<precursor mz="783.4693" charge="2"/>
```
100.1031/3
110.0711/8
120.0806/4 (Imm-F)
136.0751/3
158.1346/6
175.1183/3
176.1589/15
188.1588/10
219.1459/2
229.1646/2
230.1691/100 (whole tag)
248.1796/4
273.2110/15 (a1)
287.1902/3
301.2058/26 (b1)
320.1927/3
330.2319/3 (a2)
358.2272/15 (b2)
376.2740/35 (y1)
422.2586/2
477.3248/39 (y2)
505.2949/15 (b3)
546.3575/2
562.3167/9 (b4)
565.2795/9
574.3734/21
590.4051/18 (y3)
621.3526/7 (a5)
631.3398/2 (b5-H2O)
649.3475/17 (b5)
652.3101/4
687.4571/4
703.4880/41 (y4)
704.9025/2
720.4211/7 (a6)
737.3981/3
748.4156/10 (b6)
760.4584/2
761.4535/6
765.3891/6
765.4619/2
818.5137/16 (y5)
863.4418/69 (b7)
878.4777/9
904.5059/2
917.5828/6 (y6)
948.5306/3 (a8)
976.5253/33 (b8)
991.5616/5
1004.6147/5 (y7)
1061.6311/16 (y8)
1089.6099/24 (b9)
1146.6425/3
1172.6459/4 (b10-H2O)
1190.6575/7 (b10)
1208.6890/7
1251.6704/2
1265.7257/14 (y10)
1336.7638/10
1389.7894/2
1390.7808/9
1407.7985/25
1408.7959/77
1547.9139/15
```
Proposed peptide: (tmt)-AGFGSVDLITK(tmt) (confidence 0.99)
Precursor error: +0.6 ppm
Share of listed intensity explained: 66%
Backbone bonds with an ion: 10 of 10
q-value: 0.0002
Source protein: Integrin alpha-2 domain-containing protein (NEMVEDRAFT_v1g196726, A7RG71)
Residues: 921-931
Protein's organism: Nematostella vectensis
Neutral mass: 1564.924 Da
Residues whose order the peaks leave open: none

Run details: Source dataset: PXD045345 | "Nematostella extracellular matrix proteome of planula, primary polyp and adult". Material from Nematostella vectensis was analysed. Sample details: material: decellularized mesoglea (extracellular matrix). The proteins had been digested by trypsin. Run on Q Exactive.